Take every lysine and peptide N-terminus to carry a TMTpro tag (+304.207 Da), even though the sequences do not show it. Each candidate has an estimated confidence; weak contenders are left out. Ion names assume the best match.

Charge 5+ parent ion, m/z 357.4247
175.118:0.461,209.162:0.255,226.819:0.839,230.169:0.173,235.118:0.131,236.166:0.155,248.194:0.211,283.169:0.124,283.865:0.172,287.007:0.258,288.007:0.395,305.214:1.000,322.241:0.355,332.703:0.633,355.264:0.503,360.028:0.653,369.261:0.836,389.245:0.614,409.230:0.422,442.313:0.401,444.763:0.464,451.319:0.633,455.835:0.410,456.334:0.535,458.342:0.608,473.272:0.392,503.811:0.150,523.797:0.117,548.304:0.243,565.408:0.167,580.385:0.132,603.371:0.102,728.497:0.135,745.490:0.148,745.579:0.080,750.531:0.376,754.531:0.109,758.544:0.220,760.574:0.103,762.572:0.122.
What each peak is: y1 +R (175.118); y3 +PH (409.230); y4++ +R (283.169); y5++ +V (332.703); y6++ +L (389.245); y7++ +E[Dehydrated] (444.763); y8++ +G (473.272); y9++ +T (523.797); b1++ +K (369.261); b4++ +TGE[Dehydrated] (503.811); y4-NH3 (548.304); intact tag (305.214)
Possible identities:
- KTGE[Dehydrated]LVRPHR, probability 0.45
- KT[Dehydrated]GELVRPHR, probability 0.45
Positional isomers that this scan does not fully resolve.
Taxon: Bdellovibrio bacteriovorus | Observed mass: 1782.087 Da

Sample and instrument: Proteins were cut into peptides with trypsin. The mass spectrometer used for acquisition was Orbitrap Fusion Lumos.